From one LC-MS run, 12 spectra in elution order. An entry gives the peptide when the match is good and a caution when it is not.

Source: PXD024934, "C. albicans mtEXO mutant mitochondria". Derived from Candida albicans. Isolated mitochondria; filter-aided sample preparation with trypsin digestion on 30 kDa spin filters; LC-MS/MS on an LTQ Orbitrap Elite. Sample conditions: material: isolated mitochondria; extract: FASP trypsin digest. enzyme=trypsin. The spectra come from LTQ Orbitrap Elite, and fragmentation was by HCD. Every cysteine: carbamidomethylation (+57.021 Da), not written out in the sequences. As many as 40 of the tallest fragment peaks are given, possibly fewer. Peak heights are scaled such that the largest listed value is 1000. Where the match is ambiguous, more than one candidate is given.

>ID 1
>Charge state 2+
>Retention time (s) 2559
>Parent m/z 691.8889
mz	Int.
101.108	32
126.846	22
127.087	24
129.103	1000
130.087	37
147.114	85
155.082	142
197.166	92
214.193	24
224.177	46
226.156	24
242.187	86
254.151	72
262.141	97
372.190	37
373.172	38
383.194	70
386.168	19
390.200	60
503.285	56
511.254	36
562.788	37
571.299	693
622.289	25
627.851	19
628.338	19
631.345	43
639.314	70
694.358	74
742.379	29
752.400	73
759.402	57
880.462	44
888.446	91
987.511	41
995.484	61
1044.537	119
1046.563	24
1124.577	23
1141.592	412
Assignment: KIPGVEQQIQDK
Probability correct: 99%
Precursor error: +4.9 ppm; From protein: NADH-ubiquinone oxidoreductase (CAALFM_CR02620CA, Q5A222)
Peak labels:
- 129.103: y1-H2O
- 571.299: y10 2+
- 1141.592: y10
- 155.082: int. PG
- 1044.537: y9
- 262.141: y2
- 888.446: y7
- 242.187: b2
- 147.114: y1
- 254.151: int. PGV
- 383.194: int. PGVE
- 639.314: int. PGVEQQ
- 390.200: y3
- 759.402: y6
- 503.285: y4
- 224.177: b2-H2O
- 631.345: y5
- 987.511: y8
- 373.172: y3-NH3
- 372.190: y3-H2O
- 562.788: y10-NH3 2+
- 130.087: y1-NH3
- 511.254: int. PGVEQ
- 101.108: a1
- 742.379: y6-NH3
- 127.087: int. PG-CO
- 214.193: a2
- 386.168: int. EQQ

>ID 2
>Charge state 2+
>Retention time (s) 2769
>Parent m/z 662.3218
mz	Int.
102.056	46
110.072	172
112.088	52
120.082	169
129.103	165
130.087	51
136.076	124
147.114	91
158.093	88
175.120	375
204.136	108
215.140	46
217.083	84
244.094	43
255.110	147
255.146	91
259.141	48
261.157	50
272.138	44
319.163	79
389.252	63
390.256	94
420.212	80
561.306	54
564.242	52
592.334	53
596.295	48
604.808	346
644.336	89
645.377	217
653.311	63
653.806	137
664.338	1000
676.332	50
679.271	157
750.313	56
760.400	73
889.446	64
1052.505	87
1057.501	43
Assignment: DRYEDALNATR
Probability correct: 99%
Precursor error: +5.7 ppm; From protein: Heat shock protein 60, mitochondrial (HSP60, O74261)
Peak labels:
- 175.120: y1
- 604.808: y10 2+
- 645.377: y6
- 679.271: b5
- 255.110: b2-NH3
- 653.806: precursor-NH3 2+
- 136.076: imm. Y
- 158.093: y1-NH3
- 1052.505: y9
- 760.400: y7
- 889.446: y8
- 653.311: precursor-H2O 2+
- 750.313: b6
- 112.088: imm. R-NH3
- 564.242: b4
- 259.141: y2-NH3
- 596.295: y10-NH3 2+
- 102.056: imm. E
- 272.138: b2

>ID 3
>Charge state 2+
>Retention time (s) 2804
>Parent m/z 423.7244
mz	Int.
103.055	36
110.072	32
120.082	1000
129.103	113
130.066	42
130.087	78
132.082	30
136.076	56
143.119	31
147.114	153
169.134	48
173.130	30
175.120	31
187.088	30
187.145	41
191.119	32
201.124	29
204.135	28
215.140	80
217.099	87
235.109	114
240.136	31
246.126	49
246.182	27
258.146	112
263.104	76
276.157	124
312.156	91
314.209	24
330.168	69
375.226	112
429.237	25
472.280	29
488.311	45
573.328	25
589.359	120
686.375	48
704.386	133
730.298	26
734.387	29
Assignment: SWTPEVK
Probability correct: 90%
Precursor error: +7.0 ppm; From protein: NADH dehydrogenase [ubiquinone] 1 alpha subcomplex subunit (CAALFM_C302190CA, Q5AJG7)
Peak labels:
- 147.114: y1
- 129.103: y1-H2O
- 375.226: y3
- 130.087: y1-NH3
- 246.126: a2
- 472.280: y4
- 246.182: y2
- 573.328: y5

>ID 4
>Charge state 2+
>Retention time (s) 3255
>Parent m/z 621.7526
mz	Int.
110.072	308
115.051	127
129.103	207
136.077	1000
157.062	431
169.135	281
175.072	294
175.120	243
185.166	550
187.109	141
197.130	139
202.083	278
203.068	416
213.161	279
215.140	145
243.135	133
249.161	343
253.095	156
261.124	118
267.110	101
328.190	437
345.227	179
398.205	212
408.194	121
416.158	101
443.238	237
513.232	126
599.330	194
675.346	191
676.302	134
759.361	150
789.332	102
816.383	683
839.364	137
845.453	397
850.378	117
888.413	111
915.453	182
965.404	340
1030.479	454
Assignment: SDSNYYDHEI
Probability correct: 99%
Precursor error: +5.6 ppm; From protein: NADH-ubiquinone oxidoreductase chain 3 (NAD3, Q9B8D1)
Peak labels:
- 136.077: imm. Y
- 203.068: b2
- 110.072: imm. H
- 175.072: a2
- 398.205: y3
- 839.364: y6
- 676.302: y5
- 243.135: y2-H2O
- 513.232: y4
- 416.158: int. YDH

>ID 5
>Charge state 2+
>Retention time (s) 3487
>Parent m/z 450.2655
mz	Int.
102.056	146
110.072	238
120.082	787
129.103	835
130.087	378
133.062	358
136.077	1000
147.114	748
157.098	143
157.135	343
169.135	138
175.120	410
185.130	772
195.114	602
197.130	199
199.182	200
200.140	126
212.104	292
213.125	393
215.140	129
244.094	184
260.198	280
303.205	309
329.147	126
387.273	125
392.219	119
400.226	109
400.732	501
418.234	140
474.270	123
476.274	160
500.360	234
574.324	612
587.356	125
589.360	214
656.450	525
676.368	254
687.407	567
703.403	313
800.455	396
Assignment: VPNLSEIK
Probability correct: 99%
Precursor error: +4.5 ppm; From protein: Protein-transporting protein (SEC63, A0A1D8PSM6)
Peak labels:
- 129.103: y1-H2O
- 147.114: y1
- 400.732: y7 2+
- 800.455: y7
- 130.087: y1-NH3
- 703.403: y6
- 260.198: y2
- 589.360: y5
- 197.130: b2
- 476.274: y4
- 102.056: imm. E
- 169.135: a2
- 392.219: y7-NH3 2+

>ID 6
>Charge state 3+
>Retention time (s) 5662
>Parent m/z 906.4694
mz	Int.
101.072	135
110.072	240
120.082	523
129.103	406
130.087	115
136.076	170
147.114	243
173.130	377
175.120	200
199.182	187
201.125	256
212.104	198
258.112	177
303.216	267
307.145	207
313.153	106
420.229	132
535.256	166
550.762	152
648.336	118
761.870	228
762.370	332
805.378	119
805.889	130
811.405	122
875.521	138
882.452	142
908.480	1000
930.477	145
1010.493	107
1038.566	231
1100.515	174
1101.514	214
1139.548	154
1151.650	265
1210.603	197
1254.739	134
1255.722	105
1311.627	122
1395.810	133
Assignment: LLGAEVHPVPAVAFTDPENYNHQAK
Probability correct: 60%
Lower-ranked matches: something unlisted (40%)
Peak labels:
- 120.082: imm. F
- 129.103: y1-H2O
- 201.125: y2-NH3
- 147.114: y1
- 110.072: imm. H
- 1101.514: y9 M+1
- 199.182: a2
- 1100.515: y9
- 136.076: imm. Y
- 550.762: y9 2+
- 101.072: imm. Q
- 1254.739: b13
- 130.087: y1-NH3

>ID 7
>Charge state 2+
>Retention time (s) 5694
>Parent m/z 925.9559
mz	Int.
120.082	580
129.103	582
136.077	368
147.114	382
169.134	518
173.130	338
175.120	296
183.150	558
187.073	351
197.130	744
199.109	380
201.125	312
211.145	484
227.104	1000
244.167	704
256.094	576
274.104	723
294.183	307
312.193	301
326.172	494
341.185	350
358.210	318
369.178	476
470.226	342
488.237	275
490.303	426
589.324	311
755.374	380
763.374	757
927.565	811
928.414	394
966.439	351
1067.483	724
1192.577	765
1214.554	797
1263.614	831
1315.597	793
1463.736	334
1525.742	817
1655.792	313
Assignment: VPEPLTFTNCSDLTTR
Probability correct: 99%
Precursor error: +5.0 ppm; From protein: STAS domain-containing protein (CAALFM_C604550CA, Q59RH2)
Peak labels:
- 1525.742: y13
- 1214.554: y10
- 1315.597: y11
- 763.374: y13 2+
- 197.130: b2
- 1067.483: y9
- 120.082: imm. F
- 169.134: a2
- 326.172: b3
- 490.303: y4
- 966.439: y8
- 294.183: int. PLT-H2O
- 312.193: int. PLT
- 175.120: y1

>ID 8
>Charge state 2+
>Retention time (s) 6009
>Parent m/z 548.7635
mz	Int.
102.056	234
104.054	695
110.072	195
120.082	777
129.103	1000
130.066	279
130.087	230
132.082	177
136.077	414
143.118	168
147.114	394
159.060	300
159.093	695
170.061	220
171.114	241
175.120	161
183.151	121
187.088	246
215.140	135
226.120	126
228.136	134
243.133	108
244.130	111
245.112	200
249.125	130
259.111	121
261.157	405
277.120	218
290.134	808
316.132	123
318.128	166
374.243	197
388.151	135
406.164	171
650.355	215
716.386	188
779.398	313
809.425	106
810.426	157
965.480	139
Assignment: MWEFELNK
Probability correct: 99%
Precursor error: +5.9 ppm; From protein: Altered inheritance of mitochondria protein 9, mitochondrial (AIM9, Q5A922)
Peak labels:
- 129.103: y1-H2O
- 290.134: a2
- 120.082: imm. F
- 104.054: imm. M
- 159.093: imm. W
- 261.157: y2
- 147.114: y1
- 779.398: y6
- 102.056: imm. E
- 130.087: y1-NH3
- 277.120: int. EF
- 650.355: y5
- 374.243: y3
- 406.164: int. EFE
- 318.128: b2
- 965.480: y7
- 388.151: int. EFE-H2O
- 228.136: int. LN
- 249.125: int. EF-CO
- 316.132: int. WE
- 259.111: int. EF-H2O
- 244.130: y2-NH3

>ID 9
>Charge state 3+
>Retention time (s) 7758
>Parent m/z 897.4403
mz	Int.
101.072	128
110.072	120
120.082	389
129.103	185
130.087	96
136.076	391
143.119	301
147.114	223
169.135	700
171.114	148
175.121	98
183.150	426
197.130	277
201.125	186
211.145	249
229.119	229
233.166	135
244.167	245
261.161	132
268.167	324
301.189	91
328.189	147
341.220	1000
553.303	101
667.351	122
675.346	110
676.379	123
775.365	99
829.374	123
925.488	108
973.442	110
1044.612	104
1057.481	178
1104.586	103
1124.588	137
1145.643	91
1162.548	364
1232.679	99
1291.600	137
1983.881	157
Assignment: GLPVPILESEDSWDRDVDYYPPK
Probability correct: 90%
Precursor error: +2.9 ppm; From protein: Acetyl-CoA carboxylase (ACC1, A0A1D8PRR7)
Peak labels:
- 341.220: y3
- 136.076: imm. Y
- 1162.548: y19 2+
- 268.167: b3
- 143.119: a2
- 244.167: y2
- 147.114: y1
- 129.103: y1-H2O
- 1057.481: y17 2+
- 171.114: b2
- 667.351: y5
- 130.087: y1-NH3

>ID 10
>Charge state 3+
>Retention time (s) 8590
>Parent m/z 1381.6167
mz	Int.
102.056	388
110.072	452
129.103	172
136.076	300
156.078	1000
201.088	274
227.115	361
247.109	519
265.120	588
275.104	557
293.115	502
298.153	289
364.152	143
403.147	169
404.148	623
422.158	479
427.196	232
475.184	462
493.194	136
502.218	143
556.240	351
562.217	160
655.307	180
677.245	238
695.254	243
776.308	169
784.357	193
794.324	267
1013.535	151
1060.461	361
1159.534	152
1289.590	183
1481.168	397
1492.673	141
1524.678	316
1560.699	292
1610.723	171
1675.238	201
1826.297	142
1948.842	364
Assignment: EYEASDVETASPSTVAAEQTKPDEDWFVFEEVEEAAH
Probability correct: 99%
Precursor error: +5.0 ppm; From protein: F1F0 ATP synthase subunit h (ATP14, A0A1D8PHL7)
Peak labels:
- 156.078: y1
- 404.148: b3-H2O
- 265.120: a2
- 275.104: b2-H2O
- 293.115: b2
- 422.158: b3
- 475.184: b4-H2O
- 110.072: imm. H
- 1481.168: y26 2+
- 102.056: a1
- 1948.842: y16
- 227.115: y2
- 1060.461: y9
- 556.240: y5
- 1524.678: y27 2+
- 136.076: imm. Y
- 298.153: y3
- 201.088: int. EA
- 794.324: b7
- 695.254: b6
- 677.245: b6-H2O
- 427.196: y4
- 784.357: y7
- 655.307: y6
- 1610.723: y29 2+
- 403.147: int. EASD
- 776.308: b7-H2O
- 562.217: b5-H2O
- 1159.534: y10
- 364.152: int. YEA
- 1492.673: y12
- 493.194: b4

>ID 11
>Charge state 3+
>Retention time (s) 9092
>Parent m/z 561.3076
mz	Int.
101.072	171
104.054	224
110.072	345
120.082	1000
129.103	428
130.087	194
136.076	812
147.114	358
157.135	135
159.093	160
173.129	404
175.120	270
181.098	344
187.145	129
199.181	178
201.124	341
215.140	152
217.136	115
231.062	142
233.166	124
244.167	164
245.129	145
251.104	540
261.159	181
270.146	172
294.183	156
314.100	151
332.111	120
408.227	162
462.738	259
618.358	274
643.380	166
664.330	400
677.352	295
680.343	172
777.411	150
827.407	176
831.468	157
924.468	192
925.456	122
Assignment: DYSSLLLLLSSTQNK
Probability correct: 90%
Precursor error: +4.5 ppm; From protein: Coatomer subunit beta' (SEC27, A0A1D8PPV5)
Peak labels:
- 136.076: imm. Y
- 251.104: a2
- 129.103: y1-H2O
- 664.330: y6
- 147.114: y1
- 130.087: y1-NH3
- 261.159: y2
- 101.072: imm. Q
- 777.411: y7

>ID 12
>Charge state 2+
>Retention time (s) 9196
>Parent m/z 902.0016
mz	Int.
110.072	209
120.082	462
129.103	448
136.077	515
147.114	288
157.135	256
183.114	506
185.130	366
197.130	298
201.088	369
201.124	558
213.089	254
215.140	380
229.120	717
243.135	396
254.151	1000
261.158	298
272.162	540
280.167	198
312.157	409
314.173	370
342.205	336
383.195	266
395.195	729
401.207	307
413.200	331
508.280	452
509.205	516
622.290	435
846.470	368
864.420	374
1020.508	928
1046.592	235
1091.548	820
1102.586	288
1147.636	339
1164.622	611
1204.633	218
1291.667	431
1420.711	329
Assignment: DPVTIIPTIYELTEAK
Probability correct: 90%
Precursor error: +9.6 ppm; From protein: Tyrosine--tRNA ligase (CAALFM_C601050WA, Q59WU2)
Peak labels:
- 395.195: b4-H2O
- 1164.622: y10
- 201.124: y2-NH3
- 136.077: imm. Y
- 508.280: b5-H2O
- 129.103: y1-H2O
- 312.157: b3
- 147.114: y1
- 213.089: b2